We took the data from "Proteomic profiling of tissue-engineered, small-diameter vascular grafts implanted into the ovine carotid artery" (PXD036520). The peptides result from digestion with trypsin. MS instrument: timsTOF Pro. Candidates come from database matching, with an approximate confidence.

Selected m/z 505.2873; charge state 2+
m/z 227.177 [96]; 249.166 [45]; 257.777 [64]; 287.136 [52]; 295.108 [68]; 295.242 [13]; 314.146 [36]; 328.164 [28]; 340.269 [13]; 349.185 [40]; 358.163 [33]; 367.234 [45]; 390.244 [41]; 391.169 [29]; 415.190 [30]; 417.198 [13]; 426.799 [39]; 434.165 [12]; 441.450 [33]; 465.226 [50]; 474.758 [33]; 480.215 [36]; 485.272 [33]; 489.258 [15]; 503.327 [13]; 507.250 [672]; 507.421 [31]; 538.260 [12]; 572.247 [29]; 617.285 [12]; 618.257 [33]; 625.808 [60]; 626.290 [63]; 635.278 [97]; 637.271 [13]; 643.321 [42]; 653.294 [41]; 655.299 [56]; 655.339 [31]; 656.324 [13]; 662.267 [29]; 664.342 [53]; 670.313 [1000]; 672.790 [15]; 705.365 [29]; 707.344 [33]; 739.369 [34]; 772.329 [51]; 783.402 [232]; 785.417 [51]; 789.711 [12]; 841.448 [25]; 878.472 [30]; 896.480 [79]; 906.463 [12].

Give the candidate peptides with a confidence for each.
LLIYGTSSR (99%)

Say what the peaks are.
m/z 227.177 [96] b2; 249.166 [45] unknown; 257.777 [64] unknown; 287.136 [52] unknown; 295.108 [68] unknown; 295.242 [13] unknown; 314.146 [36] unknown; 328.164 [28] unknown; 340.269 [13] unknown; 349.185 [40] y3; 358.163 [33] unknown; 367.234 [45] unknown; 390.244 [41] unknown; 391.169 [29] unknown; 415.190 [30] unknown; 417.198 [13] unknown; 426.799 [39] unknown; 434.165 [12] unknown; 441.450 [33] unknown; 465.226 [50] unknown; 474.758 [33] unknown; 480.215 [36] unknown; 485.272 [33] unknown; 489.258 [15] unknown; 503.327 [13] b4; 507.250 [672] y5; 507.421 [31] unknown; 538.260 [12] unknown; 572.247 [29] unknown; 617.285 [12] unknown; 618.257 [33] unknown; 625.808 [60] unknown; 626.290 [63] unknown; 635.278 [97] unknown; 637.271 [13] unknown; 643.321 [42] unknown; 653.294 [41] y6-NH3; 655.299 [56] unknown; 655.339 [31] unknown; 656.324 [13] unknown; 662.267 [29] unknown; 664.342 [53] unknown; 670.313 [1000] y6; 672.790 [15] unknown; 705.365 [29] unknown; 707.344 [33] unknown; 739.369 [34] unknown; 772.329 [51] unknown; 783.402 [232] y7; 785.417 [51] unknown; 789.711 [12] unknown; 841.448 [25] unknown; 878.472 [30] y8-H2O; 896.480 [79] y8; 906.463 [12] unknown.